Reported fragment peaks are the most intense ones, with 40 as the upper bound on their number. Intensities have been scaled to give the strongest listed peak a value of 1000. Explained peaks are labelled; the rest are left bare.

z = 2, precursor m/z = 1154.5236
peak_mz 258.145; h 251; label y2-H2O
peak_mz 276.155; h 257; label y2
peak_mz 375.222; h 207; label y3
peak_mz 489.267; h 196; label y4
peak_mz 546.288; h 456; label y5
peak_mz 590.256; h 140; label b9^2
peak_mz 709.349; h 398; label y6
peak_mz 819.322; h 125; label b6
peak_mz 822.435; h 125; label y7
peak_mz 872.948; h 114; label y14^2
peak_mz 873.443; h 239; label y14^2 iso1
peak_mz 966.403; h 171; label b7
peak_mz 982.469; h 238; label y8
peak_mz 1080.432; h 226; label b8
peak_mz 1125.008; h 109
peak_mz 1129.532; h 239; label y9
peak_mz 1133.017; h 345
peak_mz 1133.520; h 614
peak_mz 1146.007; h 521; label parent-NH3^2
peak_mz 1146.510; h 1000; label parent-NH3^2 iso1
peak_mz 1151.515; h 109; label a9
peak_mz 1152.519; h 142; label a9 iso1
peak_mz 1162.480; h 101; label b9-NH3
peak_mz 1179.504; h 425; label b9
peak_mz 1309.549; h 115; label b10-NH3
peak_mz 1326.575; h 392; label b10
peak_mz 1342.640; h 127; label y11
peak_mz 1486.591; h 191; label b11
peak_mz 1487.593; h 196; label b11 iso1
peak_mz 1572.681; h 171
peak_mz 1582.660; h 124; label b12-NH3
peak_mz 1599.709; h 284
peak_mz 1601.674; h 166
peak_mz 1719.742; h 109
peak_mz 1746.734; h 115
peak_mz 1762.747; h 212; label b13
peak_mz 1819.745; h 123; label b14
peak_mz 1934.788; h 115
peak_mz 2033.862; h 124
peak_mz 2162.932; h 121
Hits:
1. [Carbamyl]-MNC[Carbamidomethyl]DRVFNVFC[Carbamidomethyl]LYGNVEK (0.99)
Mods: carbamylation on the N-terminus, carbamidomethylation on C3 and carbamidomethylation on C11
Cleavages seen: 12 of 17
Protein's organism: Homo sapiens
Measured neutral mass: 2307.033 Da
Order not fixed by the main ion series: M1-D4, R5-V6, E17-K18

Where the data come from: Source organism: Homo sapiens. Conditions of this sample: strain: U2OS; treatment: hydroxyurea; time: 24 h; extract: His10-SUMO-2 conjugate purification (denaturing). The sample was digested using trypsin. Which fragmentation method? HCD.